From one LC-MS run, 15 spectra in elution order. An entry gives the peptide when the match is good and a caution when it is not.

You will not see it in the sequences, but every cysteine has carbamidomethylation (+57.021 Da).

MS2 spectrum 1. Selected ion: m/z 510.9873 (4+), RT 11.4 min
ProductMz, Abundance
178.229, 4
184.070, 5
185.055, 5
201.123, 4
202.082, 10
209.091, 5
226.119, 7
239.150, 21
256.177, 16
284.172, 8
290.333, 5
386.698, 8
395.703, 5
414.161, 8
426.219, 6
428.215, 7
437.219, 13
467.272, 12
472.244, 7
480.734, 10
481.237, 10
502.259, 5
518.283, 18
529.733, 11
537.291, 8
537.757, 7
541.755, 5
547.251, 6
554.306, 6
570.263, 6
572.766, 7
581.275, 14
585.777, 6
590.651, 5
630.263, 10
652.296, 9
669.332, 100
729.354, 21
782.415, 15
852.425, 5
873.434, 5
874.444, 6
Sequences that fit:
* VRPNSDLSNSTGQS(ph)PHHK - strong
* VRPNSDLSNST(ph)GQSPHHK - very weak
Too few site-determining ions to place the modification firmly.
Formula: C80H130N29O32P
Theoretical neutral mass: 2039.9174 Da
Mass error: +1.3 ppm
Share of listed intensity explained: 69%
Cleavages seen: 7 of 17
Matched peaks under the best match: {"184.07": "internal NS-18", "201.12": "internal LS", "202.08": "internal NS", "239.15": "b2-17", "256.18": "b2", "284.17": "y2", "386.70": "y7-98^2", "414.16": "internal PNSD", "426.22": "b8-18^2", "437.22": "y8-98^2", "467.27": "b4", "480.73": "y9-98^2", "481.24": "y9-98^2 13C", "518.28": "y4", "537.76": "y10-98^2", "554.31": "b5", "581.28": "y11-98^2", "630.26": "y11^2", "669.33": "b6", "782.42": "b7", "852.43": "b8-17", "873.43": "y8-98"}

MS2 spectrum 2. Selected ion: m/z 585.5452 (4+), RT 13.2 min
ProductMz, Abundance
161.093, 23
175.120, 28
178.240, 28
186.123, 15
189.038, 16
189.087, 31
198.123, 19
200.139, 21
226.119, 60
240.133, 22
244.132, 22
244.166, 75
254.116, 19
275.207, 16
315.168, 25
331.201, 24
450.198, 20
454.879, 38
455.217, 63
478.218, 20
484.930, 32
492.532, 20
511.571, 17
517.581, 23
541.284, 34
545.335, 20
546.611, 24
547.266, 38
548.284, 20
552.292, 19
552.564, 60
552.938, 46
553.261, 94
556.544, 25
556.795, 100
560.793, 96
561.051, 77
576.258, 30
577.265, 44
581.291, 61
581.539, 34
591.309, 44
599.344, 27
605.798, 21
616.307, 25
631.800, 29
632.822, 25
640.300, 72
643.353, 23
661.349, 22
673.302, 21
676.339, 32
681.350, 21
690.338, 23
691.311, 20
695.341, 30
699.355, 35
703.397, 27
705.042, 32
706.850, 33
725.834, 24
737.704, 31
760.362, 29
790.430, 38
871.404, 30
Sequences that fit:
* KADGVKPQTNS(ph)TKNSSAITSPK - very weak
* KADGVKPQT(ph)NSTKNSSAITSPK - very weak
* KADGVKPQTNST(ph)KNSSAITSPK - very weak
Too few site-determining ions to place the modification firmly.
Matched peaks under the best match: {"200.14": "b2", "244.17": "y2", "315.17": "b3", "331.20": "y3", "545.34": "y5", "561.05": "p-98^4", "581.29": "p-17^4", "581.54": "p-17^4 13C", "599.34": "b6", "703.40": "y7", "737.70": "y21^3", "790.43": "y8"}

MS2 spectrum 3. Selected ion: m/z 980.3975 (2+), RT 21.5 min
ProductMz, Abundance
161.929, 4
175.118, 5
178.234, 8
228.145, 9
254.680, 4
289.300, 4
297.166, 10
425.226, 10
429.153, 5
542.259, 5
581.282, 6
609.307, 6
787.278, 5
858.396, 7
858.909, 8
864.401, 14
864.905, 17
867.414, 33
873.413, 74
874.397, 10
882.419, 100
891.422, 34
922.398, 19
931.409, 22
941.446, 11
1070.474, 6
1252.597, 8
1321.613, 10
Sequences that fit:
* RAS(ph)QS(ph)SLESSTGPSYSR - weak
* RAS(ph)QSS(ph)LESSTGPSYSR - very weak
* RASQS(ph)S(ph)LESSTGPSYSR - very weak
Too few site-determining ions to place the modification firmly.
Matched peaks under the best match: {"175.12": "y1", "228.15": "b2", "297.17": "b3-98", "425.23": "b4-98", "609.31": "y5", "931.41": "p-98^2", "941.45": "y9", "1070.47": "y10", "1252.60": "y12-18"}

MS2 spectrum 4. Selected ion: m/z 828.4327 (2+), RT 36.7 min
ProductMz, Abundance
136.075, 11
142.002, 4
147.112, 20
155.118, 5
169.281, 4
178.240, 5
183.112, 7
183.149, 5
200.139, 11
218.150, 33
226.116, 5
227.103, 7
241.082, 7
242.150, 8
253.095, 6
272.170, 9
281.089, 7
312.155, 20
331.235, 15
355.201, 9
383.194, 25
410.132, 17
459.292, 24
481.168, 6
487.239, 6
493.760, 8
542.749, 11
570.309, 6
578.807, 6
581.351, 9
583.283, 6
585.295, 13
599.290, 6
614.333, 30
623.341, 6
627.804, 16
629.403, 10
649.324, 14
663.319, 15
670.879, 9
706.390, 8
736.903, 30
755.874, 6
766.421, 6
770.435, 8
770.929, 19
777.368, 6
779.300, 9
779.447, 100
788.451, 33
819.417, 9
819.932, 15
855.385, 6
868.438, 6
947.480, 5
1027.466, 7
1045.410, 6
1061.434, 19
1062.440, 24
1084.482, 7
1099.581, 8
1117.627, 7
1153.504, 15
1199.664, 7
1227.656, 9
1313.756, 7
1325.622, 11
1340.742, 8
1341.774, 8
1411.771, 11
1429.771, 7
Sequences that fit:
* LKRNS(ph)NAYGIGALAK - very strong
Formula: C69H119N22O23P
Theoretical neutral mass: 1654.8556 Da
Mass error: -2.9 ppm
Share of listed intensity explained: 51%
Cleavages seen: 7 of 14
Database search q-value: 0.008
Matched peaks: {"136.08": "imm. Y", "147.11": "y1", "200.14": "y2-18", "218.15": "y2", "242.15": "internal IGA", "331.24": "y3", "459.29": "y5", "493.76": "b9-98^2", "542.75": "b9^2", "578.81": "b11-98^2", "581.35": "b5-98", "599.29": "b10^2", "614.33": "b12-98^2", "627.80": "b11^2", "629.40": "y7", "663.32": "b12^2", "670.88": "b13-98^2", "706.39": "b14-98^2", "766.42": "b7-98", "779.45": "p-98^2", "819.42": "p-18^2", "819.93": "p-17^2", "1027.47": "b8", "1084.48": "b9", "1099.58": "b10-98", "1227.66": "b12-98", "1325.62": "b12", "1340.74": "b13-98", "1411.77": "b14-98"}

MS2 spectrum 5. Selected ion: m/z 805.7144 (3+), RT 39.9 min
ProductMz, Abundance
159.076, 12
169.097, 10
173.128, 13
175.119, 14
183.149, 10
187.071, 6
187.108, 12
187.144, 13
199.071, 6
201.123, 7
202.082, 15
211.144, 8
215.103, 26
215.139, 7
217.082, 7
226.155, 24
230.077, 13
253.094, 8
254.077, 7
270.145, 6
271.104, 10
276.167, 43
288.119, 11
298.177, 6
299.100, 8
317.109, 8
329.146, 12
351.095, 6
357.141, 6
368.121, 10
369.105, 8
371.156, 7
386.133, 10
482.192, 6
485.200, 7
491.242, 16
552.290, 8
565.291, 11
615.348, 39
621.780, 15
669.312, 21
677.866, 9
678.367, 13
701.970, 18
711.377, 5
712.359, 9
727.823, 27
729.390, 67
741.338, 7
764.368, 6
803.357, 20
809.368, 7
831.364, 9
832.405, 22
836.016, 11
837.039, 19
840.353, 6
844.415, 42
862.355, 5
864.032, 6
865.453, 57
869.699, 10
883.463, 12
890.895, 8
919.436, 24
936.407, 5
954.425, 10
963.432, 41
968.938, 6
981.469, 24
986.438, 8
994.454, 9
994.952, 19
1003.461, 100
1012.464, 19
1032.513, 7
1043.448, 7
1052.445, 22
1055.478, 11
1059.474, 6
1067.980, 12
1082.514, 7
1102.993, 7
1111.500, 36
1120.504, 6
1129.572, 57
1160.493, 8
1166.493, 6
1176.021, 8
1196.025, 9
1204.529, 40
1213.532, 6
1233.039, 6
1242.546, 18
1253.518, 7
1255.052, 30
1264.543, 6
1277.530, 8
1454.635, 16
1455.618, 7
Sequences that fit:
* T(ph)LQRSLS(ph)DPKPLSPTAEESAK - weak
* TLQRS(ph)LS(ph)DPKPLSPTAEESAK - very weak
* T(ph)LQRS(ph)LSDPKPLSPTAEESAK - very weak
Too few site-determining ions to place the modification firmly.
Matched peaks under the best match: {"201.12": "y2-17", "565.29": "y11^2", "677.87": "y13^2", "678.37": "y13^2 13C", "832.41": "y8", "919.44": "y9", "963.43": "b8-98", "1032.51": "y10", "1129.57": "y11"}

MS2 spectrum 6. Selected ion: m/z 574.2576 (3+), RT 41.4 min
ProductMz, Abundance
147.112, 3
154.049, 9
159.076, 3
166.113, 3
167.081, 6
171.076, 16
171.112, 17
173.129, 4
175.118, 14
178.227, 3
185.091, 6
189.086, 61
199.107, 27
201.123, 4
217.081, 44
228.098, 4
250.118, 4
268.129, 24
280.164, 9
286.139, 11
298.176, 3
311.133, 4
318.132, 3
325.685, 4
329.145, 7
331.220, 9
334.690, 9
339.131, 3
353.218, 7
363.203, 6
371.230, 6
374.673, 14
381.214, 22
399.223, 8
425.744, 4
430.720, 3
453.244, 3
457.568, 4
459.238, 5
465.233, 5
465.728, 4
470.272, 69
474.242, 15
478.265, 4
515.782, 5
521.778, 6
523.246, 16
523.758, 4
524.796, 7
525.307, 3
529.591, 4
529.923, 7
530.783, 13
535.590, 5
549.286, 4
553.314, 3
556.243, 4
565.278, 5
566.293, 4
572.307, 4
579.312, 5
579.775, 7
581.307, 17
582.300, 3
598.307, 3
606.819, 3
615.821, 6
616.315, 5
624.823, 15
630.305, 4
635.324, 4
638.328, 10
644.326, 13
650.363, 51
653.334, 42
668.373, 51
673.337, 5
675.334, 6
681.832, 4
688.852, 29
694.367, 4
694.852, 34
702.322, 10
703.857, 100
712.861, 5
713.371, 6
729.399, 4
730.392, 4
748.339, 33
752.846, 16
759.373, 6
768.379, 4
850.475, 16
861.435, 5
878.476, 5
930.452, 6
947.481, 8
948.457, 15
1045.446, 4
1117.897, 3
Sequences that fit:
* SETGSTIS(ph)MSSLERR - weak
* SETGSTISMS(ph)SLERR - very weak
* SETGSTISMSS(ph)LERR - very weak
Too few site-determining ions to place the modification firmly.
Matched peaks under the best match: {"166.11": "y2^2", "175.12": "y1", "189.09": "a2", "217.08": "b2", "318.13": "b3", "331.22": "y2", "430.72": "y7-18^2", "474.24": "y8-98^2", "530.78": "y9-98^2", "579.78": "y9^2", "581.31": "y10-98^2", "624.82": "y11-98^2", "630.31": "y10^2", "653.33": "y12-98^2", "702.32": "y12^2", "703.86": "y13-98^2", "729.40": "y6-18", "730.39": "y6-17", "752.85": "y13^2", "768.38": "y14-98^2", "861.44": "y7-17", "947.48": "y8-98", "1045.45": "y8"}

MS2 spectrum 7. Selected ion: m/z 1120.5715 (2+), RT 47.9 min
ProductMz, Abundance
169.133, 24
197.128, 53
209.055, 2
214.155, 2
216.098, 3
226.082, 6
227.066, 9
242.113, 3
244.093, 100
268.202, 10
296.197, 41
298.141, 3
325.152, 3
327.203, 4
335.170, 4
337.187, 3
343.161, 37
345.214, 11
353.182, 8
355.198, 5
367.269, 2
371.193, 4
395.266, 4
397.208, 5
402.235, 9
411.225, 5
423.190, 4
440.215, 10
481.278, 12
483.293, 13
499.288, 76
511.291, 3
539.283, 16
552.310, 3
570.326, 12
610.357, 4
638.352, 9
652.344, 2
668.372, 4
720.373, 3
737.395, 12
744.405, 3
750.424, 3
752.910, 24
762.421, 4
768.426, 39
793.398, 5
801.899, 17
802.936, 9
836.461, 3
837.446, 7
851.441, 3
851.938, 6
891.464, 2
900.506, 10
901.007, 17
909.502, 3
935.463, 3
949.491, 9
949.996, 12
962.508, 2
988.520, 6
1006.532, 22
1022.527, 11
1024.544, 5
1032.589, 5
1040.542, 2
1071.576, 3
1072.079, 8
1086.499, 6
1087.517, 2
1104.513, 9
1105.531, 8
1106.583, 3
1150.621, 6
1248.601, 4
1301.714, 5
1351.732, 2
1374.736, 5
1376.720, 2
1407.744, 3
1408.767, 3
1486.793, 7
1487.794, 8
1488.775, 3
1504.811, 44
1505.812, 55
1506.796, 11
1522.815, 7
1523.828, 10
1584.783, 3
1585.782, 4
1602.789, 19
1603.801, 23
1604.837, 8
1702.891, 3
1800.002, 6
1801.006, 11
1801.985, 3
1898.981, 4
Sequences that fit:
* DQVPVVPGSLKGQS(ph)PTAPGPTK - very strong
Formula: C95H159N26O34P
Theoretical neutral mass: 2239.1250 Da
Mass error: +1.6 ppm
Share of listed intensity explained: 76%
Cleavages seen: 11 of 21
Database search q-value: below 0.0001
Matched peaks: {"169.13": "internal VP-28", "197.13": "internal VP", "216.10": "a2", "226.08": "b2-18", "227.07": "b2-17", "242.11": "internal PGS", "244.09": "b2", "296.20": "internal VPV", "325.15": "b3-18", "327.20": "y3-18", "343.16": "b3", "345.21": "y3", "353.18": "internal PGPT", "355.20": "internal PGSL", "395.27": "internal VPVV", "402.24": "y4", "423.19": "b4-17", "440.22": "b4", "481.28": "y5-18", "483.29": "internal PGSLK", "499.29": "y5", "511.29": "a5", "539.28": "b5", "552.31": "y6-18", "570.33": "y6", "610.36": "a6", "638.35": "b6", "752.91": "y16-98^2", "768.43": "y8", "801.90": "y16^2", "837.45": "y9-98", "851.44": "y17^2", "851.94": "y17^2 13C", "900.51": "y19-98^2", "901.01": "y19-98^2 13C", "949.49": "y19^2", "950.00": "y19^2 13C", "1022.53": "y11-98", "1071.58": "p-98^2", "1150.62": "y12-98", "1248.60": "y12", "1374.74": "b14-98", "1504.81": "y16-98", "1505.81": "y16-98 13C", "1584.78": "y16-18", "1585.78": "y16-18 13C", "1602.79": "y16", "1603.80": "y16 13C", "1800.00": "y19-98", "1801.01": "y19-98 13C"}

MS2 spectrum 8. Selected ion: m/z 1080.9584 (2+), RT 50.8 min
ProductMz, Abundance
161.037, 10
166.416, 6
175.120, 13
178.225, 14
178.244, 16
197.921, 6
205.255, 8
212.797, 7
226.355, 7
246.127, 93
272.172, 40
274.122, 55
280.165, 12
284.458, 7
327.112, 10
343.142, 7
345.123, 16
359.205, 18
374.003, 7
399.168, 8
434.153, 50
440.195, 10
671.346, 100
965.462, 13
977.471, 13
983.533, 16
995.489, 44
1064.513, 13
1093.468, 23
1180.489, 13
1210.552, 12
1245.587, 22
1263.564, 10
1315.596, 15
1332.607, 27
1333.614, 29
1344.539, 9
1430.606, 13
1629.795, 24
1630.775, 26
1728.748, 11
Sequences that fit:
* CICPSLSYSPASS(ph)PQSSPR - strong
* CICPSLSYSPAS(ph)SPQSSPR - very weak
Too few site-determining ions to place the modification firmly.
Formula: C86H138N25O34PS2
Theoretical neutral mass: 2159.9017 Da
Mass error: +0.3 ppm
Share of listed intensity explained: 69%
Cleavages seen: 9 of 18
Matched peaks under the best match: {"175.12": "y1", "246.13": "a2", "272.17": "y2", "274.12": "b2", "327.11": "internal CPS-18", "345.12": "internal CPS", "359.21": "y3", "434.15": "b3", "671.35": "y6", "995.49": "y10-98", "1093.47": "y10", "1180.49": "y11", "1245.59": "y12-98", "1332.61": "y13-98", "1333.61": "y13-98 13C", "1430.61": "y13", "1629.80": "y16-98"}

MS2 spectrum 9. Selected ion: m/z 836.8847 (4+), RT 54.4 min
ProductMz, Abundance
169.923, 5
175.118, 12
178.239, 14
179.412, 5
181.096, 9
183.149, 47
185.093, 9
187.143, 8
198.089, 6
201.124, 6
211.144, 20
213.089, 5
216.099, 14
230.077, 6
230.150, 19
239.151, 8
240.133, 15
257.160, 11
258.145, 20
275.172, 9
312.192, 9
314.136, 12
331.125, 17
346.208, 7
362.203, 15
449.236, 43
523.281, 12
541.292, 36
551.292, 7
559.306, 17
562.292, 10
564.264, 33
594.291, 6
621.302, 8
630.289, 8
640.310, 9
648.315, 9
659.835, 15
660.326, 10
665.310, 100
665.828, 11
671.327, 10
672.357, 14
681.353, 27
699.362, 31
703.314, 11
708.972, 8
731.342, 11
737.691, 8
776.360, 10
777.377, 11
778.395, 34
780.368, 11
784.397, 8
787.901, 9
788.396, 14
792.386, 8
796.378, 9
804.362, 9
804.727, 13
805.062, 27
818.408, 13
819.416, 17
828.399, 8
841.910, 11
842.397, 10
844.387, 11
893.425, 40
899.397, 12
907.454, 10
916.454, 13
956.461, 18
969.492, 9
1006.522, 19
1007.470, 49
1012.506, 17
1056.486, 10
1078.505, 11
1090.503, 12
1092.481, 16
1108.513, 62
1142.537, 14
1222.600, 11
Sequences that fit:
* ETTKVGT(ph)PTDIHS(ph)EKELPITNDITDSSQK - weak
* ETTKVGT(ph)PT(ph)DIHSEKELPITNDITDSSQK - very weak
* ETTKVGTPT(ph)DIHS(ph)EKELPITNDITDSSQK - very weak
* ET(ph)TKVGTPTDIHS(ph)EKELPITNDITDSSQK - very weak
Too few site-determining ions to place the modification firmly.
Matched peaks under the best match: {"183.15": "internal LP-28", "198.09": "internal TN-18", "211.14": "internal LP", "213.09": "b2-18", "216.10": "internal TN", "230.08": "internal ND", "230.15": "internal TK", "257.16": "y2-18", "258.15": "y2-17", "275.17": "y2", "312.19": "internal PIT", "314.14": "b3-18", "331.13": "internal TND", "362.20": "y3", "449.24": "y4", "559.31": "b5", "564.26": "y5", "659.84": "y12^2", "665.31": "y6", "699.36": "b7-98", "778.40": "y7", "893.43": "y8", "1007.47": "y9", "1012.51": "b10-98", "1090.50": "y10-18", "1108.51": "y10"}

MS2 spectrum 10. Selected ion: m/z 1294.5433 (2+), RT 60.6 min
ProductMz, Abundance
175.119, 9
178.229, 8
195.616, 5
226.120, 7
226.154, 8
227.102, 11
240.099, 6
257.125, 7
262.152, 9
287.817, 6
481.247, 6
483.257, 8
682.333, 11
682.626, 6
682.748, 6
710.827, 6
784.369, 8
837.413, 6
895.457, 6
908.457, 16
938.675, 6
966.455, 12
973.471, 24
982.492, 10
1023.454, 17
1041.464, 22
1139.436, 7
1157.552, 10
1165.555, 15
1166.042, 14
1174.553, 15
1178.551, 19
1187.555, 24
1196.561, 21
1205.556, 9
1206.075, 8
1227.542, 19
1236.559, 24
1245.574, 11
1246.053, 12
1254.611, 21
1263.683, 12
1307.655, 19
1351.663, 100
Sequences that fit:
* ECSLS(ph)PKSTS(ph)PPPSPEVWAESR - weak
* ECS(ph)LSPKSTS(ph)PPPSPEVWAESR - very weak
* ECSLS(ph)PKS(ph)TSPPPSPEVWAESR - very weak
Too few site-determining ions to place the modification firmly.
Matched peaks under the best match: {"175.12": "y1", "262.15": "y2", "784.37": "b7-98", "966.46": "y17^2", "973.47": "y8", "1139.44": "b10-98", "1157.55": "y10", "1245.57": "p-98^2", "1254.61": "y11", "1351.66": "y12"}

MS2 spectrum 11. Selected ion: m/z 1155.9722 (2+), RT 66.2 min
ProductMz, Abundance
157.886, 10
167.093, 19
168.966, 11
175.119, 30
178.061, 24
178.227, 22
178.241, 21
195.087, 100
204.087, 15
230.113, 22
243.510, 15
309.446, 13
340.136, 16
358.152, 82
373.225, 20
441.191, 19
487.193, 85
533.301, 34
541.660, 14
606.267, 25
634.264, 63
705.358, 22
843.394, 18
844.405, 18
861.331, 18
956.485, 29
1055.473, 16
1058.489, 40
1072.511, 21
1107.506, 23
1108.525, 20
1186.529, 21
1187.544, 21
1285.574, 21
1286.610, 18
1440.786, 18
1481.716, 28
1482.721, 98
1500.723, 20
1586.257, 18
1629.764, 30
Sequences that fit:
* GHYEFPVVDDLS(ph)S(ph)GDTKER - strong
Formula: C93H141N25O40P2
Theoretical neutral mass: 2309.9243 Da
Mass error: +2.4 ppm
Share of listed intensity explained: 40%
Cleavages seen: 7 of 18
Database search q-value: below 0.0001
Matched peaks: {"167.09": "a2", "175.12": "y1", "195.09": "b2", "340.14": "b3-18", "358.15": "b3", "487.19": "b4", "533.30": "y4", "606.27": "a5", "634.26": "b5", "705.36": "y6"}

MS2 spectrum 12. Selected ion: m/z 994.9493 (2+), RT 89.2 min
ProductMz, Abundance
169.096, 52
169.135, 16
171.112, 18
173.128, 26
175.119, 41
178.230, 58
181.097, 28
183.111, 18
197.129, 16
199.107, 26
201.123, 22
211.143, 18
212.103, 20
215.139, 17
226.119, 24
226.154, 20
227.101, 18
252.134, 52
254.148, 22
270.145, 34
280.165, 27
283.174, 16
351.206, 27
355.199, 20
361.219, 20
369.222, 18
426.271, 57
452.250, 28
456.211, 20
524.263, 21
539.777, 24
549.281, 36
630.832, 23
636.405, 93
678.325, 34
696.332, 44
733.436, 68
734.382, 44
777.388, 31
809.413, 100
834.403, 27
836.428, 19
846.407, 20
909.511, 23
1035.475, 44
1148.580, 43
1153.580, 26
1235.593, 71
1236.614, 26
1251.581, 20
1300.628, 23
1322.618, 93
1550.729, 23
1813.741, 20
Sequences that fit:
* ASLS(ph)DLSSLEEVEGMSVR - weak
* AS(ph)LSDLSSLEEVEGMSVR - weak
Too few site-determining ions to place the modification firmly.
Matched peaks under the best match: {"175.12": "y1", "254.15": "b3-18", "361.22": "y3", "456.21": "b5-98", "549.28": "y5", "678.33": "y6", "777.39": "y7", "1035.48": "y9", "1235.59": "y11", "1322.62": "y12", "1550.73": "y14"}

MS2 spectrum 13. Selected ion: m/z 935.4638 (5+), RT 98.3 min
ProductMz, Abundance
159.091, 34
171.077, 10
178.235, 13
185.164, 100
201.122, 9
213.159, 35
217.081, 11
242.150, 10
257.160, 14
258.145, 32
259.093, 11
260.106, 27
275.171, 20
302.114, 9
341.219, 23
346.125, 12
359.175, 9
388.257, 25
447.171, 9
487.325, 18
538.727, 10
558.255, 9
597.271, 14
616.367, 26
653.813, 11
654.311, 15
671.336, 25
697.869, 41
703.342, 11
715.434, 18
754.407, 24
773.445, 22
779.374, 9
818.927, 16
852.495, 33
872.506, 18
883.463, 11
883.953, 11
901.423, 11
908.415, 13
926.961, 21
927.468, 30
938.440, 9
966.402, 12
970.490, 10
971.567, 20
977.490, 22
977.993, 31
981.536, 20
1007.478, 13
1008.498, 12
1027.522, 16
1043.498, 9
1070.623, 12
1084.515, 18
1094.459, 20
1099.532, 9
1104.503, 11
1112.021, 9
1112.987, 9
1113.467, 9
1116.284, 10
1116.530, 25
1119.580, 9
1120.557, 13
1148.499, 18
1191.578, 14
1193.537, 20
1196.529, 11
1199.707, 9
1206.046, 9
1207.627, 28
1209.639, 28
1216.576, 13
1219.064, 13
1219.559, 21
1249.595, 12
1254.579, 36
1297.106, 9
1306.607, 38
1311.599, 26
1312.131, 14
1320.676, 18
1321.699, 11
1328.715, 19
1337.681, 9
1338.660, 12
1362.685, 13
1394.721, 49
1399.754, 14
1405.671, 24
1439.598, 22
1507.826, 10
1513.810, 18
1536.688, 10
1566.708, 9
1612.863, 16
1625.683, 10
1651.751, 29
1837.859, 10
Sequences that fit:
* LVQYLRECEDVMDWINDKEAIVTSEELGQDLEHVEVLQK - very strong
Formula: C203H322N52O70S2
Theoretical neutral mass: 4672.2677 Da
Mass error: +3.2 ppm
Share of listed intensity explained: 55%
Cleavages seen: 22 of 38
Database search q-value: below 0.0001
Matched peaks: {"159.09": "imm. W", "185.16": "a2", "201.12": "internal VT", "213.16": "b2", "217.08": "internal SE", "242.15": "internal LQ", "257.16": "y2-18", "258.15": "y2-17", "259.09": "internal EE", "275.17": "y2", "302.11": "internal DW", "341.22": "b3", "346.13": "internal SEE", "388.26": "y3", "447.17": "internal TSEE", "487.33": "y4", "616.37": "y5", "653.81": "b10^2", "654.31": "b10^2 13C", "697.87": "y12^2", "703.34": "b11^2", "715.43": "y6", "754.41": "y13^2", "818.93": "y14^2", "852.50": "y7", "883.46": "y15^2", "926.96": "y16^2", "927.47": "y16^2 13C", "977.49": "y17^2", "977.99": "y17^2 13C", "981.54": "y8", "1191.58": "b9", "1209.64": "y10", "1219.06": "b19^2", "1219.56": "b19^2 13C", "1254.58": "b20^2", "1306.61": "b10", "1320.68": "y11-17", "1394.72": "y12", "1405.67": "b11", "1507.83": "y13", "1651.75": "b13"}

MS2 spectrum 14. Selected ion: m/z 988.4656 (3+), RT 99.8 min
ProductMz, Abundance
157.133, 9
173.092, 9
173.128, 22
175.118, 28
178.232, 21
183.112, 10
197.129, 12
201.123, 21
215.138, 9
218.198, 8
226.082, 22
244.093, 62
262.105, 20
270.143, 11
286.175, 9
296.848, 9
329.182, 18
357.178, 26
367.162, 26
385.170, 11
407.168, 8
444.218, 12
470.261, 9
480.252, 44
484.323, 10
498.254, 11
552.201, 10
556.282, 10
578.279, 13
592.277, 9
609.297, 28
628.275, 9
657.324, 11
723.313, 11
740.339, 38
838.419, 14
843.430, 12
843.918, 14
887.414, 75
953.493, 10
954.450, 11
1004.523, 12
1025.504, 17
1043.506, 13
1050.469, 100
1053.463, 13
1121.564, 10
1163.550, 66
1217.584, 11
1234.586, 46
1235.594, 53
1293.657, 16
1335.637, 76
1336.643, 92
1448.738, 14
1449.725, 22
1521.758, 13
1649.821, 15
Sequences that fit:
* SSSISS(ph)IDKDSKEAITALYFMESFAR - very weak
* SSSISSIDKDS(ph)KEAITALYFMESFAR - very weak
* SSSIS(ph)SIDKDSKEAITALYFMESFAR - very weak
* S(ph)SSISSIDKDSKEAITALYFMESFAR - very weak
Too few site-determining ions to place the modification firmly.
Matched peaks under the best match: {"173.09": "internal TA", "173.13": "internal SI-28", "175.12": "y1", "183.11": "internal SI-18", "197.13": "internal IT-18", "201.12": "internal SI", "215.14": "internal IT", "244.09": "b3-18", "262.11": "b3", "286.18": "internal AIT", "329.18": "internal KEA", "357.18": "b4-18", "480.25": "y4", "592.28": "y5-17", "609.30": "y5", "723.31": "y6-17", "740.34": "y6", "887.41": "y7", "1050.47": "y8", "1163.55": "y9", "1217.58": "b12-98", "1234.59": "y10", "1235.59": "y10 13C", "1335.64": "y11", "1336.64": "y11 13C", "1448.74": "y12"}

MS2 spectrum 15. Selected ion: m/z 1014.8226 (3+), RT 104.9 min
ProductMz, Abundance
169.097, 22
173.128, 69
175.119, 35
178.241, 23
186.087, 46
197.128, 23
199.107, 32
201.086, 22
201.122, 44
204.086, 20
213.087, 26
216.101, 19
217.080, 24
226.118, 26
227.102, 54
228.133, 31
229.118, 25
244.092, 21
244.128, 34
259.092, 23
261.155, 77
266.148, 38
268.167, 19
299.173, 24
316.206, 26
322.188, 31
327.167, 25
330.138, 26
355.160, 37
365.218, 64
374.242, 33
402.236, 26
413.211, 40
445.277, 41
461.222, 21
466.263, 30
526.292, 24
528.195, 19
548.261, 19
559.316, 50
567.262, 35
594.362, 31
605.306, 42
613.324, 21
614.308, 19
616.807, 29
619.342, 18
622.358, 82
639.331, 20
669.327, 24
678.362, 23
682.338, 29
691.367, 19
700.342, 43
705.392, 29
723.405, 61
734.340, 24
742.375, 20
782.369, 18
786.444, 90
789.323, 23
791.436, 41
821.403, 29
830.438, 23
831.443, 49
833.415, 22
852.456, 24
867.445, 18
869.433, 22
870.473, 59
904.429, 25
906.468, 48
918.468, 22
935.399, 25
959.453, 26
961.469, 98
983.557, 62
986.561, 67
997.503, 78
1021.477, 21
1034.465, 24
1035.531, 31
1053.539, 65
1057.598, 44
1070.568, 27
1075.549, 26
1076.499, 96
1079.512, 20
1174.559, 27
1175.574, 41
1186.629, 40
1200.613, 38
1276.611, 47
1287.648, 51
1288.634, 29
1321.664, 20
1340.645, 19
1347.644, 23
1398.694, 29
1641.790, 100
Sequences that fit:
* S(ph)PSQSSLPAVVVETFSATVNGAVEGSAGTGR - moderate
* SPSQS(ph)SLPAVVVETFSATVNGAVEGSAGTGR - very weak
* SPSQSS(ph)LPAVVVETFSATVNGAVEGSAGTGR - very weak
Too few site-determining ions to place the modification firmly.
Matched peaks under the best match: {"175.12": "y1", "605.31": "y7", "669.33": "b7-98", "734.34": "y8", "782.37": "y17-17^2", "833.42": "y9", "935.40": "b9", "961.47": "y11", "1034.47": "b10", "1035.53": "b11-98", "1174.56": "y13", "1186.63": "y25-17^2"}
Likely co-fragmented peptide: TVPPAVTGVTFLSGGQSEEEASINLNAINK (3+), giving b2 201.12, y2 261.16, y3 374.24, y4 445.28, b8 723.41, y9 986.56, y10 1057.60

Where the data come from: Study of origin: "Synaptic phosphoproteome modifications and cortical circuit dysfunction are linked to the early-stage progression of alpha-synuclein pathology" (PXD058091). Taxon: Mus musculus. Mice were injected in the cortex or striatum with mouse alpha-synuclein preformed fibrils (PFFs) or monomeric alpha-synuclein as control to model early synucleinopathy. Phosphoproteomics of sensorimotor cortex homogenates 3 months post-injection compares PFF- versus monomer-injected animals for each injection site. Recorded for this sample: strain: C57; material: sensorimotor cortex homogenate; treatment: alpha-synuclein preformed fibrils; time: 3 months post-injection; extract: phosphopeptide enrichment (PolyMAC). Enzymatic digestion was performed using trypsin. Acquired on Orbitrap Fusion Lumos with HCD.